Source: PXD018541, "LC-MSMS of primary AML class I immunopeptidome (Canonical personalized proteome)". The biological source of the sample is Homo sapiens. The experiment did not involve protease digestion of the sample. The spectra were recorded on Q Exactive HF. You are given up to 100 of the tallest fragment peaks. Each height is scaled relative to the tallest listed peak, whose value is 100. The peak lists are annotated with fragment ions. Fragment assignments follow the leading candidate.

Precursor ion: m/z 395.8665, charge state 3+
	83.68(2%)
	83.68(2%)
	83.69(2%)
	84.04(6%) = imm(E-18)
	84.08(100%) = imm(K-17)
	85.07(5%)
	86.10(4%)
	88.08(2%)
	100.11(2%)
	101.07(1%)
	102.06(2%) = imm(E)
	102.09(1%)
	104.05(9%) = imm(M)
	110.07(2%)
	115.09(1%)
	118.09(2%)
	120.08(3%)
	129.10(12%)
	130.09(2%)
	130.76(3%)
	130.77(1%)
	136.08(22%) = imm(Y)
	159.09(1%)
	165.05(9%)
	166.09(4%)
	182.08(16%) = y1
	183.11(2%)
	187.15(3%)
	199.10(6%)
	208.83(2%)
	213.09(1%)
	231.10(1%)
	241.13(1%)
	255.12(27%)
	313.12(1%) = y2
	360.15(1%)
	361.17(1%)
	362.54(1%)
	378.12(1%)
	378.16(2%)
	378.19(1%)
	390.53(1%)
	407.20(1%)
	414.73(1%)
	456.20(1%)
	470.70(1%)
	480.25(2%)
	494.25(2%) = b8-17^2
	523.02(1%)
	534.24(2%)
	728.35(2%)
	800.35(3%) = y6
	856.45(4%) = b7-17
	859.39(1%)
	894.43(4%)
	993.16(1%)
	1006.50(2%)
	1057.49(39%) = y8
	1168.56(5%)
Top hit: KTRAMREMY - 99%
Modifications: none
Theoretical neutral mass: 1184.5794 Da
Precursor error: -1.5 ppm
Cleavages seen: 4 of 8
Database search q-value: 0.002
Source protein: Proline-rich protein 12 (PRR12, Q9ULL5)
Organism: Homo sapiens
Residues the ladder does not order: T2-R3, A4-E7